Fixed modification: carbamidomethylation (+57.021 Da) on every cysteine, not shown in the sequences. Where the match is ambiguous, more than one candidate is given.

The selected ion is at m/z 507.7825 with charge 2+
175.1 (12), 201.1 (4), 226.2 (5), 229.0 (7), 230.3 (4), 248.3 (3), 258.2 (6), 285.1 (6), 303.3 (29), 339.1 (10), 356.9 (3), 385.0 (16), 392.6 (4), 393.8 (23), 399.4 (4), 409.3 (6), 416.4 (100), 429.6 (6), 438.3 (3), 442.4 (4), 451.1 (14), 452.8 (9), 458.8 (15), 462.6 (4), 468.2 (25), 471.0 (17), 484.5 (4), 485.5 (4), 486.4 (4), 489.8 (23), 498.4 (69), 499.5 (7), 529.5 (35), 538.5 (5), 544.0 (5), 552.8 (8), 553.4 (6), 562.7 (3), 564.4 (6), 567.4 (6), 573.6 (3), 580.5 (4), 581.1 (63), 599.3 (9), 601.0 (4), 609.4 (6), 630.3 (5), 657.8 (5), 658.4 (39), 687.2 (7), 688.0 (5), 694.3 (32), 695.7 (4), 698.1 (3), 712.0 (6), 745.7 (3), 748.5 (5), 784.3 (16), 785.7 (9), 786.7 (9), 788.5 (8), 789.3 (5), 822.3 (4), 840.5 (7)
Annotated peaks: {"y_1 +R": 175.1, "y_2 +Q": 303.3, "y_3 +L": 416.4, "y_4 +I": 529.5, "y_5 +E": 658.4, "y_6^2 +Q": 393.8, "b_5": 599.3, "b_7 +LQ": 840.5, "y_3-NH3": 399.4, "y_6-H2O^2": 385.0, "b_3-H2O": 339.1, "b_4-H2O": 468.2, "a_2": 201.1, "precursor-H2O^2": 498.4}
Best match: EVQEILQR (firm)
Chemical formula: C43H75N13O15; Precursor error: -0.1 ppm; Explained intensity: 49%; Stretches of unproven order: E1-V2

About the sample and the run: Species listed for the study: Acetobacterium wieringae and Anaerotignum neopropionicum DSM 3847. Experimental condition: strain: Acetobacterium wieringae strain JM + Anaerotignum neopropionicum DSM 3847; material: cell pellet; treatment: carbon monoxide with 20 mM acetate; medium: basal medium with 1 mM formate, 0.1 g/L yeast extract, 20 mM acetate, CO/N2/CO2 (50:30:20) headspace; time: day 15; extract: SDS lysate, in-gel trypsin digest; fraction: gel slice 2. For digestion, trypsin was used. Instrument: LTQ Orbitrap, CID. Fragment m/z values are accurate only to about 0.5.